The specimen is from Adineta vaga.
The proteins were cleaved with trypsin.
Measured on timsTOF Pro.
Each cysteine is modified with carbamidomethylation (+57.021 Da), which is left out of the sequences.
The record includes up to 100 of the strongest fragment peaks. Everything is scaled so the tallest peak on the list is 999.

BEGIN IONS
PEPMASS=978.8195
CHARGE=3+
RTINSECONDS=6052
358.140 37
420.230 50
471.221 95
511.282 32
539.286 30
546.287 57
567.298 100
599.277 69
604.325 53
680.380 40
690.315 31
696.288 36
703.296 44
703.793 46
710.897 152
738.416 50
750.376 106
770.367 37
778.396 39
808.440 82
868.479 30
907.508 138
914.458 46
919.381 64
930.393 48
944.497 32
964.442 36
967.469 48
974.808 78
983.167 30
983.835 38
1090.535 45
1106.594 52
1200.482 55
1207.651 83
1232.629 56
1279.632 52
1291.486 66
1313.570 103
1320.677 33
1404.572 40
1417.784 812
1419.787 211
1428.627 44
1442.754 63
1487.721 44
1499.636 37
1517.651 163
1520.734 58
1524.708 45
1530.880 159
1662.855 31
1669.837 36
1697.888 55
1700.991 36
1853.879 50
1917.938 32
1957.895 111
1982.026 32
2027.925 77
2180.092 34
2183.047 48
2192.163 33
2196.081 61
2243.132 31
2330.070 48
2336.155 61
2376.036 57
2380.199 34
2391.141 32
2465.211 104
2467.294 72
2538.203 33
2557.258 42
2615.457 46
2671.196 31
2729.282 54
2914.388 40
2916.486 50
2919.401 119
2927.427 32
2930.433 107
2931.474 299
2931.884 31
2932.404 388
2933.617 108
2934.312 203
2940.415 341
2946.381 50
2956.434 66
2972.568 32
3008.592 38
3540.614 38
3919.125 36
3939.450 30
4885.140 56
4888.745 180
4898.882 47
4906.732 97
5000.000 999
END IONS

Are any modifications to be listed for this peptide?
No, none.

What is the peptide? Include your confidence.
- DQNLQDSGASDCLLPLTQAVQLFLCK (near certain, 99%)

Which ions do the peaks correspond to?
  358.140 b3
  420.230 y3
  471.221 b4
  567.298 y4
  599.277 b5
  604.325 y10++
  680.380 y5
  696.288 b6-H2O
  808.440 y6
  907.508 y7
  1106.594 y9
  1207.651 y10
  1232.629 y22++
  1291.486 b12
  1404.572 b13
  1417.784 y12
  1499.636 b14-H2O
  1517.651 b14
  1530.880 y13
  2027.925 b19
  2336.155 y21

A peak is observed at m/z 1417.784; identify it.
m/z: 1417.784 | Ion: y12 | Description: the last 12 residues (PLTQAVQLFLCK), charge 1+

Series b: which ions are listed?
b3, b4, b5, b12, b13, b14 and b19.

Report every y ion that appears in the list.
y3, y4, y5, y6, y7, y9, y10, y12, y13, y21 and y22.